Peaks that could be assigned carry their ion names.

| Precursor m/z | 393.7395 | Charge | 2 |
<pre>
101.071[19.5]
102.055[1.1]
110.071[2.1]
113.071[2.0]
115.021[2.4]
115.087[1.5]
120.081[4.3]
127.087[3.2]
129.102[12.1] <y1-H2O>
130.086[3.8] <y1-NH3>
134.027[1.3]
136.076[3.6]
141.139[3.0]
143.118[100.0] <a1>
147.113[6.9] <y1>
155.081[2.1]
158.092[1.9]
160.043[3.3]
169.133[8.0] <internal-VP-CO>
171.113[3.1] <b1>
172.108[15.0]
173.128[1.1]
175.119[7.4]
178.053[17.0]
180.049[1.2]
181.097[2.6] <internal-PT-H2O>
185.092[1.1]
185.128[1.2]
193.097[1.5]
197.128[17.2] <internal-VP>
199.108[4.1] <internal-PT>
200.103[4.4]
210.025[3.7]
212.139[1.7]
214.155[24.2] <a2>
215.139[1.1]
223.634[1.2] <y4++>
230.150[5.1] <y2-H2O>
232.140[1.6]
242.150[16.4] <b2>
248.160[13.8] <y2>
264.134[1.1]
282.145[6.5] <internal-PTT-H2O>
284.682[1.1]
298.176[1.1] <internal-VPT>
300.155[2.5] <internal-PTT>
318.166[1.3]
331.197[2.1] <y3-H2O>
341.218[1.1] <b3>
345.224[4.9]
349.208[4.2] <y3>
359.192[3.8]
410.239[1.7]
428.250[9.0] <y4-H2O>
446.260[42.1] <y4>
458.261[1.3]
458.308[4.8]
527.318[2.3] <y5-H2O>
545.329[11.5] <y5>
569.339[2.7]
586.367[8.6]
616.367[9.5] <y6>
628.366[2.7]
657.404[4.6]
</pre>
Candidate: [Carbamidomethyl]-LAVPTTK [very likely]
Modifications: carbamidomethylation on the N-terminus; Elemental formula: C35H63N9O11; Precursor error: -0.3 ppm; Bonds covered: 6 of 6; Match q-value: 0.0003; Precursor neutral mass: 785.464 Da

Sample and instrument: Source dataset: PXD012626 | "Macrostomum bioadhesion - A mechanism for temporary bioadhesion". organism=Macrostomum lignano. Conditions of this sample: strain: DV1; material: adhesive footprints. The sample was digested using trypsin. Acquired on Q Exactive with HCD.